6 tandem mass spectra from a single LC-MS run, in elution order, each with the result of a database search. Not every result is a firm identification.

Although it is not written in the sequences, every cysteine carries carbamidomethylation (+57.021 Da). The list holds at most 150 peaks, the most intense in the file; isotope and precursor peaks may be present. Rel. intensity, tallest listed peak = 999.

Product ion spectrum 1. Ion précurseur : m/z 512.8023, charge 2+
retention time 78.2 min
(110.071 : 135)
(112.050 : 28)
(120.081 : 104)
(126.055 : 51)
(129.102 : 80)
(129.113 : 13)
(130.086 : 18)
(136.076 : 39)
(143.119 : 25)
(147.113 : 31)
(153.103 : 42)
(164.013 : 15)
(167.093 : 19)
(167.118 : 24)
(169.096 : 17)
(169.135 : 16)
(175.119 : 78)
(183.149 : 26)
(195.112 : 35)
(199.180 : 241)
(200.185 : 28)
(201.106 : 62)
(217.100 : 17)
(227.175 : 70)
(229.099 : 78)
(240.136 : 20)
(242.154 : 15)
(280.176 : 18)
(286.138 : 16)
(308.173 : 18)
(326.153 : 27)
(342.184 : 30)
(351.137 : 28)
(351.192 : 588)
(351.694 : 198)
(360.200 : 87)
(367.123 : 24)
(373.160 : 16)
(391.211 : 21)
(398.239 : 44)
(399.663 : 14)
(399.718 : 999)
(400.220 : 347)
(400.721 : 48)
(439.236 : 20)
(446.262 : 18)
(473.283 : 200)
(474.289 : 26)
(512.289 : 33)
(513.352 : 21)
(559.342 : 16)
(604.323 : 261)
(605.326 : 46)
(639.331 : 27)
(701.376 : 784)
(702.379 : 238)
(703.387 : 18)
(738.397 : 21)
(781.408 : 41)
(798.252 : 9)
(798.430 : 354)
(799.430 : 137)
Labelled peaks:
129.113	Imm-R
167.118	PP-CO internal
175.119	y1
195.112	PP internal
199.180	a2
200.185	a2 M+1
201.106	PM-CO internal
227.175	b2
229.099	PM internal
326.153	PPM internal
342.184	PML internal
351.192	y6 2+
351.694	y6 2+ M+1
360.200	y3
399.718	y7 2+
400.220	y7 2+ M+1
400.721	y7 2+ M+2
439.236	LPPM internal
473.283	y4
474.289	y4 M+1
604.323	y5
605.326	y5 M+1
701.376	y6
702.379	y6 M+1
703.387	y6 M+2
781.408	y7-NH3
798.430	y7
799.430	y7 M+1
First choice: LLPPMLANR
ID confidence: 0.99
PTMs: none | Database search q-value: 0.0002 | Organism: Cupriavidus metallidurans | Order not fixed by the main ion series: A7-N8

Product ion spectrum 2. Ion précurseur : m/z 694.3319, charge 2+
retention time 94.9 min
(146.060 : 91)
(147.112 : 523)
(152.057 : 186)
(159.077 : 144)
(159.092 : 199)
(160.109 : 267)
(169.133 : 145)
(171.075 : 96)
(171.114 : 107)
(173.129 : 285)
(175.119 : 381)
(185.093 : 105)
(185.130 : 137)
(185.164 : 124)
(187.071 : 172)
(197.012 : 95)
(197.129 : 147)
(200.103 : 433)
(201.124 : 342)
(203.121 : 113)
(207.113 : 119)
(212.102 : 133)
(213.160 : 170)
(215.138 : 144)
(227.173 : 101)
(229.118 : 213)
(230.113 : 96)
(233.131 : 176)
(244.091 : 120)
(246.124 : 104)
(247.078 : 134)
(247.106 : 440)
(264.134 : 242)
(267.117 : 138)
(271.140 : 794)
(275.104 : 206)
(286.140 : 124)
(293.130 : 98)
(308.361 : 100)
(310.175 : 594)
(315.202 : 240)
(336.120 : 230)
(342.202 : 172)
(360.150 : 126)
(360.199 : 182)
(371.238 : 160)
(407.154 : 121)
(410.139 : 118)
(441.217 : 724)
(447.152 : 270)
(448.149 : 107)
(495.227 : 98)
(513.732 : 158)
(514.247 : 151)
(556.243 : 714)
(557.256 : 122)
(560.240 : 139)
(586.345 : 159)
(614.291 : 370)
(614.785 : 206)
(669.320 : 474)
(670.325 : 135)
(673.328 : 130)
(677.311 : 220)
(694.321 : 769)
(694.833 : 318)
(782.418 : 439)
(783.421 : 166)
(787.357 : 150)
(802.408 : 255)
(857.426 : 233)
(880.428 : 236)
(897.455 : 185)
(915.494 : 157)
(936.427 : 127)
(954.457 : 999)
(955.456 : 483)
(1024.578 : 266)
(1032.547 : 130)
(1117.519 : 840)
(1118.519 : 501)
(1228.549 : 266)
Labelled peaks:
147.112	y1
200.103	AQ internal
201.124	DL-CO internal
227.173	LL internal
229.118	DL internal
271.140	b3
286.140	GDL internal
310.175	y2
336.120	YGD internal
342.202	DLL internal
410.139	DMY internal
441.217	y3
556.243	y4
614.291	y10-H2O 2+
669.320	y5
670.325	y5 M+1
782.418	y6
783.421	y6 M+1
954.457	y8
955.456	y8 M+1
1117.519	y9
1118.519	y9 M+1
1228.549	y10-NH3
First choice: AAQYGDLLDMYK
ID confidence: 0.99
PTMs: none | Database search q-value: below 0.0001 | Organism: Cupriavidus metallidurans | Order not fixed by the main ion series: A1-Q3, G5-D6

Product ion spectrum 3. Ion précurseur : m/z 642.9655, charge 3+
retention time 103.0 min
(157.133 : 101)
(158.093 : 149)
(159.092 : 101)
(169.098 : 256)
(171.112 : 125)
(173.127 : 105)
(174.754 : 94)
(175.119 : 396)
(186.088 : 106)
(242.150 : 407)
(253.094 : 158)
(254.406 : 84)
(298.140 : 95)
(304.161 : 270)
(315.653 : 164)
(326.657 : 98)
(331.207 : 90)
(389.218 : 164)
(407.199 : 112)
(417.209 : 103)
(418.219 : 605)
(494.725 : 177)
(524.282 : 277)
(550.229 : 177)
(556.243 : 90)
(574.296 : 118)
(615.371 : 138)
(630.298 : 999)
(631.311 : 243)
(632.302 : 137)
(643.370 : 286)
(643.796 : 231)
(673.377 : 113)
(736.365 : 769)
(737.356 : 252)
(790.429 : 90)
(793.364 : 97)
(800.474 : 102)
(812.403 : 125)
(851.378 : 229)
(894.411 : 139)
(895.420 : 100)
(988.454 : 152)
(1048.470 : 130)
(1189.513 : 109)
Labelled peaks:
158.093	y1-NH3
159.092	Imm-W
175.119	y1
242.150	b2
315.653	y5 2+
389.218	b3
418.219	y3
630.298	y5
793.364	y6
894.411	y7
895.420	y7 M+1
First choice: LQFLNAGECTYPDGWR
ID confidence: 0.90
PTMs: only the fixed ones | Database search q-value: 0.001 | Organism: Cupriavidus metallidurans | Order not fixed by the main ion series: L1-Q2, L4-C9, P12-D13, G14-W15

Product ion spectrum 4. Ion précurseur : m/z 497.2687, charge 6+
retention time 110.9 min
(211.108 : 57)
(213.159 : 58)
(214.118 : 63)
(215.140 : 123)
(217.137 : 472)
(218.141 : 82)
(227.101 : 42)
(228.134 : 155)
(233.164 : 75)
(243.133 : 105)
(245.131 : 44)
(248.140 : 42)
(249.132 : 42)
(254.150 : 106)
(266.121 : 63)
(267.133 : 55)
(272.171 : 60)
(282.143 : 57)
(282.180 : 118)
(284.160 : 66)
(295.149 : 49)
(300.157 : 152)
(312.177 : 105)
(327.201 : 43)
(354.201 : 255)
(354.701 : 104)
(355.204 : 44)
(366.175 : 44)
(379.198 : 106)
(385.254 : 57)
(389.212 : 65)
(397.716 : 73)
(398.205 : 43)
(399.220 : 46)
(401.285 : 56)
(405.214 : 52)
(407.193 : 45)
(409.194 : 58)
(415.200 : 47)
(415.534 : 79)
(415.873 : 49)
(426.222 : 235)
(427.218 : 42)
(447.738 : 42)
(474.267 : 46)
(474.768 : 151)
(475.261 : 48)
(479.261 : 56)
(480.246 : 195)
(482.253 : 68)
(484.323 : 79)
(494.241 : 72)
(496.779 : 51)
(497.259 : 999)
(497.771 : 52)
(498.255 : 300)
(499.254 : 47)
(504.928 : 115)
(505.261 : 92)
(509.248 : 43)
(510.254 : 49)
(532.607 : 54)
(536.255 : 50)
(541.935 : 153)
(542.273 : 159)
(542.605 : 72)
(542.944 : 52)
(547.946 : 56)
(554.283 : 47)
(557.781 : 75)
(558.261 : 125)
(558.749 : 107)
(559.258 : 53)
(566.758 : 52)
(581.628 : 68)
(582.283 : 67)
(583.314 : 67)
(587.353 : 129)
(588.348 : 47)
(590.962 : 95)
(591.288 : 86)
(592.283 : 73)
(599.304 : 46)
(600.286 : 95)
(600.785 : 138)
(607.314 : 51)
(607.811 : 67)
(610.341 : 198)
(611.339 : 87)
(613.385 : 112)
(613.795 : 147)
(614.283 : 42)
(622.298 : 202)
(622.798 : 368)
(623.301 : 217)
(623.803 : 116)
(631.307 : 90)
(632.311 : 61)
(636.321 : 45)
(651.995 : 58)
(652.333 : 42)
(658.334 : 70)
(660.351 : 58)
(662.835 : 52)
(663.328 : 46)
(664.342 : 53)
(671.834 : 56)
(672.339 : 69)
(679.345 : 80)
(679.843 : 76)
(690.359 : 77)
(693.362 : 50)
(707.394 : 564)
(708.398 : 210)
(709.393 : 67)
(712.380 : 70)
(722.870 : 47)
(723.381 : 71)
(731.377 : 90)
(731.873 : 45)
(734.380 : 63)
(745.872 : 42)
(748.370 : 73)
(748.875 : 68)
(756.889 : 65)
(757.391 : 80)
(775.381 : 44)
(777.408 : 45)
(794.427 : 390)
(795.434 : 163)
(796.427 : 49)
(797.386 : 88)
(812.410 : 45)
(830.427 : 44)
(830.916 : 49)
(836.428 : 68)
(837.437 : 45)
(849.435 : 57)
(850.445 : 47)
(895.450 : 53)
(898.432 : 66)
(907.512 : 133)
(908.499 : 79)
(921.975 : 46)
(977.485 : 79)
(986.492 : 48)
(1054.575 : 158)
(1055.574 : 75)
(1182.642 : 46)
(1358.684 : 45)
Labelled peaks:
249.132	y4 2+
282.143	GIE-H2O internal
282.180	PIA internal
295.149	y2-NH3
300.157	GIE internal
312.177	y2
354.201	y6 2+
354.701	y6 2+ M+1
355.204	y6 2+ M+2
366.175	EVH internal
397.716	y7 2+
399.220	GIEV internal
405.214	b12 3+
409.194	y3-NH3
426.222	y3
474.768	b9 2+
479.261	IEVH internal
583.314	y10-NH3 2+
607.314	b12 2+
607.811	b12 2+ M+1
610.341	y5
611.339	y5 M+1
660.351	y11 2+
690.359	y6-NH3
707.394	y6
708.398	y6 M+1
712.380	b7
723.381	y19 3+
777.408	y7-NH3
794.427	y7
795.434	y7 M+1
907.512	y8
1054.575	y9
1055.574	y9 M+1
1182.642	y10
First choice: LGIEGIEVHGAHGYLLHQFLSPIANHR
ID confidence: 0.90
PTMs: none | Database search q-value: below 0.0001 | Organism: Cupriavidus metallidurans | Order not fixed by the main ion series: L1-E7, G10-H12, G13-L16, H26-R27

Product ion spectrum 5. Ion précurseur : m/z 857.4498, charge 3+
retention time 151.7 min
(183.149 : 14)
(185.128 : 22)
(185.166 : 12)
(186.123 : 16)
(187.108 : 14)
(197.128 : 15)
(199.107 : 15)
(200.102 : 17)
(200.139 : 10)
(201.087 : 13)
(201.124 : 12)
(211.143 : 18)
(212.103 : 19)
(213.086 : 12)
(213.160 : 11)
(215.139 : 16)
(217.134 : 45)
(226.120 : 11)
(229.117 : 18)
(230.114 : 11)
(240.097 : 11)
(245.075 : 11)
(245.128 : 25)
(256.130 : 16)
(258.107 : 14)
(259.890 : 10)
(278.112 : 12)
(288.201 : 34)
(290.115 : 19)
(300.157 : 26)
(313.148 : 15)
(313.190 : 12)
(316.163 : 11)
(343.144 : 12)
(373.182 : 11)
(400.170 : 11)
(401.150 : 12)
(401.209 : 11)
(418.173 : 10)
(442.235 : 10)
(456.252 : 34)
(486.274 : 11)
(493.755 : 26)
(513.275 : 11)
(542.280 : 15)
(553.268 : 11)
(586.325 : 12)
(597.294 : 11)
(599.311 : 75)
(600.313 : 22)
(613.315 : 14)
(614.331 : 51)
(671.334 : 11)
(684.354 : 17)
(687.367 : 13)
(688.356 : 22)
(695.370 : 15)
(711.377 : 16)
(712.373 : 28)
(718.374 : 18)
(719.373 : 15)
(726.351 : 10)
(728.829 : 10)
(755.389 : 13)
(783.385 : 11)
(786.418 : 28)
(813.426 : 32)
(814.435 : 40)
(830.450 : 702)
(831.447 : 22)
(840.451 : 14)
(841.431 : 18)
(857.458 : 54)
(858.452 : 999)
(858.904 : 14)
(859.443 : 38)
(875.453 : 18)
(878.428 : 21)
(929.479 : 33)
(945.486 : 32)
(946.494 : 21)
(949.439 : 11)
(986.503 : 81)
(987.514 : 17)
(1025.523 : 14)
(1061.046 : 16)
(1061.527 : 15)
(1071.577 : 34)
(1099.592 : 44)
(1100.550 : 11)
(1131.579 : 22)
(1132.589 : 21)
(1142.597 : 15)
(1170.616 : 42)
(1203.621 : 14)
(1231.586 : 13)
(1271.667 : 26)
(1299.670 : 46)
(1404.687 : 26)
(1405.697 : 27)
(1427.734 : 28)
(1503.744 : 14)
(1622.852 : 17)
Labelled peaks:
288.201	y2
493.755	y8 2+
695.370	y6-H2O
840.451	b15-H2O 2+
929.479	b16 2+
986.503	y8
987.514	y8 M+1
1099.592	y9
1170.616	b10
1271.667	y11
1299.670	b11
First choice: [+42.0106]-MNTQEAKIVLETALICAQEPLR
ID confidence: 0.90
PTMs: acetylation on the N-terminus | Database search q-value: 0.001 | Organism: Cupriavidus metallidurans | Order not fixed by the main ion series: M1-L10, T12-A13, I15-C16, A17-P20, L21-R22

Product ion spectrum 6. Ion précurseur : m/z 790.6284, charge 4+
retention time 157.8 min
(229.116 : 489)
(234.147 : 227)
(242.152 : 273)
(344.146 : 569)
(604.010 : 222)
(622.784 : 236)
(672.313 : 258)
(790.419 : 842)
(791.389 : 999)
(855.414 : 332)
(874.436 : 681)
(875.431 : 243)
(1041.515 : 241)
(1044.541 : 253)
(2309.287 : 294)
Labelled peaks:
229.116	b2
234.147	y2
344.146	b3
622.784	y10 2+
672.313	y11 2+
855.414	y15-NH3 2+
First choice: DLDLMEINEAFAAQALAVHQQMGWDQSK
ID confidence: 0.60

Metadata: The specimen is from Cupriavidus metallidurans CH34. Digested with trypsin. Instrument: Orbitrap Exploris 480, HCD.